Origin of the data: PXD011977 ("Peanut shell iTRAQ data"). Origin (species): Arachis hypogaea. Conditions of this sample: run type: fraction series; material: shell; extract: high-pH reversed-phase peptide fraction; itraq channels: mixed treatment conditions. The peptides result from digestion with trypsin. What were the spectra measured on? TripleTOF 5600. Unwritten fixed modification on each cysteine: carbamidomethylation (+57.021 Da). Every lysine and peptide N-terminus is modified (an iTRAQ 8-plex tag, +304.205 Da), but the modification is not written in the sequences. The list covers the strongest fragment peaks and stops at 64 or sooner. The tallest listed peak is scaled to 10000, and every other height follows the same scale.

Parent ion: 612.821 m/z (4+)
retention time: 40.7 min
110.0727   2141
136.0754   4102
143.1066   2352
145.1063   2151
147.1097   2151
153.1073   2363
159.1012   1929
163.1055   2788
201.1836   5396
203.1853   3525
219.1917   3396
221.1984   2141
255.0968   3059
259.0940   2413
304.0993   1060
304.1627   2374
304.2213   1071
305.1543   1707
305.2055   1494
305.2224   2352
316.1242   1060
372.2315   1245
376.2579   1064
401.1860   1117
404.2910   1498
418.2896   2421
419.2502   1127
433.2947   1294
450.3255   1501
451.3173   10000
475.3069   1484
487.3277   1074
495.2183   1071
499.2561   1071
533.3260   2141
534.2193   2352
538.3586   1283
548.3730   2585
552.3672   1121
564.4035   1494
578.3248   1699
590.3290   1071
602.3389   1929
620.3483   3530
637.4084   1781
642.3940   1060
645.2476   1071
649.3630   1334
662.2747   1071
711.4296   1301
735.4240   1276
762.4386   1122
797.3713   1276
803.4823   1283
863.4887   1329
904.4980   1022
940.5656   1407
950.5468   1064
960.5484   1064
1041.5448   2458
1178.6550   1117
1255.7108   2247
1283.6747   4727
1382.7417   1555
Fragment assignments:
451.3173 y(1)
637.4084 y(2)
419.2502 y(4)^2+
533.3260 b(2)
1041.5448 b(6)
1283.6747 b(8)
1382.7417 b(9)
642.3940 a(3)
110.0727 Imm-H
Candidate peptides:
- VEHELELEVAASEAWK [more likely than not]